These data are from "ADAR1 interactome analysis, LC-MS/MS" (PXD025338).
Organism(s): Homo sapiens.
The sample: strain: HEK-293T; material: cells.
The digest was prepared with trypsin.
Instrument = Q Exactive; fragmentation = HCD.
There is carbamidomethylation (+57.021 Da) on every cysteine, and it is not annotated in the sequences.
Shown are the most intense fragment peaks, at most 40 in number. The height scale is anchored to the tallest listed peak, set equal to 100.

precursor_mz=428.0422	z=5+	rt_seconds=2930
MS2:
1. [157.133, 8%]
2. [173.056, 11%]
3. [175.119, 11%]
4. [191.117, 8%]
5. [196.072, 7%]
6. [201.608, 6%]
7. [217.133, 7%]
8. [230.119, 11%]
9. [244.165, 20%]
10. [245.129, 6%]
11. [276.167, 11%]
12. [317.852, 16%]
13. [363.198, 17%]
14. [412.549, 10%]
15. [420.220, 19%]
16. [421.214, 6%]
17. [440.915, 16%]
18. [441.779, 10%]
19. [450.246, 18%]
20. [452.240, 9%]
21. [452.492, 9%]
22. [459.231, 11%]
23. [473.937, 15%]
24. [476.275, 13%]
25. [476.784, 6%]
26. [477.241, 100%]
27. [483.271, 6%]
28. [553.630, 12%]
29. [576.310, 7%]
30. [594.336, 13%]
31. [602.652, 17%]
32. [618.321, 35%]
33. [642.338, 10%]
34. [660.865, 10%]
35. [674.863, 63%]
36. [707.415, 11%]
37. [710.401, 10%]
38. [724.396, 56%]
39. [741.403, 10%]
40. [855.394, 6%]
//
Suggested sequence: DAKLDKAQIHDLVLVGGSTR, probability 90%
PTMs: none
Precursor mass error: +2.2 ppm
Cleavages seen: 9 of 19
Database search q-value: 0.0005
Protein: Heat shock 70 kDa protein 1A (HSPA1A, P0DMV8)
Location: 323-342
Annotated peaks: 175.119: y1 +R | 276.167: y2 +T | 363.198: y3 +S | 420.220: y4 +G | 477.241: y5 +G | 576.310: y6 +V | 618.321: b11++ | 412.549: b11+++ | 674.863: b12++ +L | 450.246: b12+++ | 724.396: b13++ +V | 483.271: b13+++ | 201.608: y4-H2O++ | 459.231: y5-H2O | 230.119: y5-H2O++